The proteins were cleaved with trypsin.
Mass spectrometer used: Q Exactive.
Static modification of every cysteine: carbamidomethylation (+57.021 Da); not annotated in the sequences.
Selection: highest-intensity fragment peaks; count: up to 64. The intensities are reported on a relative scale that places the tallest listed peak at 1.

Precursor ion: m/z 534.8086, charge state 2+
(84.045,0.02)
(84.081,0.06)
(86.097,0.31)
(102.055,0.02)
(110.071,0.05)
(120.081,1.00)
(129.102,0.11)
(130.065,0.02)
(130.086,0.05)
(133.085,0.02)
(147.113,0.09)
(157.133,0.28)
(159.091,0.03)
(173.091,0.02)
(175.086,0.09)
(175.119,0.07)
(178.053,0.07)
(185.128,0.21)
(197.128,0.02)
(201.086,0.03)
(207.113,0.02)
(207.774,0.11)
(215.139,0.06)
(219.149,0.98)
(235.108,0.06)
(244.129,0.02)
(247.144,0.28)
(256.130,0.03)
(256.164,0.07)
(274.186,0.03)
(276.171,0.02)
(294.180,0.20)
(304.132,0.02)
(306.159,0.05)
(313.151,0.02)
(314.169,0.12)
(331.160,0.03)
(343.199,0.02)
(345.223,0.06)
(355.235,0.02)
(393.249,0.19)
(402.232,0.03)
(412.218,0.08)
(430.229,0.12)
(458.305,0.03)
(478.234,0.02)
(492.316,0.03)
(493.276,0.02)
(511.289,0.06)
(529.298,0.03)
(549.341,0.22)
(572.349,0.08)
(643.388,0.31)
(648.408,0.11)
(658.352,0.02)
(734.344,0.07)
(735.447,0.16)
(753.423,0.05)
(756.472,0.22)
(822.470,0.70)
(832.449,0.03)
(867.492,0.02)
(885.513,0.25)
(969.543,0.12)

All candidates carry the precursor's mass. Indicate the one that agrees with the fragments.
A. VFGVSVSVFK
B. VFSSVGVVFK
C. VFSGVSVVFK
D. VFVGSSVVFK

The answer is B.

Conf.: 0.99
Fragment ions: immonium K-NH3 (84.081) | immonium F (120.081) | y1-H2O (129.102) | y1-NH3 (130.086) | y1 (147.113) | int(FS-CO) (207.113) | a2 (219.149) | int(FS) (235.108) | int(SVG) (244.129) | b2 (247.144) | int(VGV) (256.164) | y2-H2O (276.171) | y2 (294.180) | int(SSVG) (331.160) | int(SVGV) (343.199) | int(VGVV) (355.235) | y3 (393.249) | y4 (492.316) | y5 (549.341) | y6 (648.408) | b7-H2O (658.352) | y7 (735.447) | y8 (822.470) | y9 (969.543)
Likely also present: ALEIANLAVR [z=2] - y1 (175.119) | b2 (185.128) | y2 (274.186) | b3 (314.169) | y3 (345.223) | y4 (458.305) | y5 (572.349) | y6 (643.388) | y7 (756.472) | y8 (885.513)